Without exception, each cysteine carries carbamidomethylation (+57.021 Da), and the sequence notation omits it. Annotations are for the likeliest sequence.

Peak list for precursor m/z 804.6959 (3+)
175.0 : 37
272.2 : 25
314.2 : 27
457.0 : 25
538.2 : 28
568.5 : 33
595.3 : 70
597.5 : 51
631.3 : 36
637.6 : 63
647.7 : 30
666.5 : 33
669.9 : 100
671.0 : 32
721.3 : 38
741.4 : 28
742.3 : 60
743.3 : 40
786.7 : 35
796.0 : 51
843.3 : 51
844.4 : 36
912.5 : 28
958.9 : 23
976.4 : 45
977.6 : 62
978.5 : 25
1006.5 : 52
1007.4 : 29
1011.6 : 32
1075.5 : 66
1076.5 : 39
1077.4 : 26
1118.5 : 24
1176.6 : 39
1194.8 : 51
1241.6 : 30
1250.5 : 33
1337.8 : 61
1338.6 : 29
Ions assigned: 175.0: y1 +R; 538.2: y4 +FTD; 595.3: y5 +G; 742.3: y6 +F; 843.3: y7 +T; 1006.5: y8 +Y; 1337.8: y11 +PSM(+15.99); 631.3: b5; 976.4: b8 +DDD; 1075.5: b9 +V; 1011.6: b17²⁺; 272.2: y2-H2O; 1241.6: b11-H2O; 844.4: y7 M+1; 1007.4: y8 M+1; 1076.5: b9 M+1
What it could be:
#1 KM(+15.99)EIIDDDVPSM(+15.99)YTFGFTDR (confidence 99%)
Calculated monoisotopic mass: 2411.0661 Da; Error: -0.1 ppm; Explained intensity: 43%; Species: Danio rerio; Stretches of unproven order: K1-I5, P10-M12, T18-D19

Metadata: Source species: Danio rerio. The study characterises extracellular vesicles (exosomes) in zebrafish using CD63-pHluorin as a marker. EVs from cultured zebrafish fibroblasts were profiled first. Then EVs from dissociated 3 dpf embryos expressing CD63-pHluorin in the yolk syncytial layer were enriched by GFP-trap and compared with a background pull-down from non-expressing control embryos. Recorded for this sample: material: extracellular vesicles. The sample was digested using trypsin. Data were collected with HCD fragmentation on LTQ Orbitrap. Fragment m/z values are accurate only to about 0.5.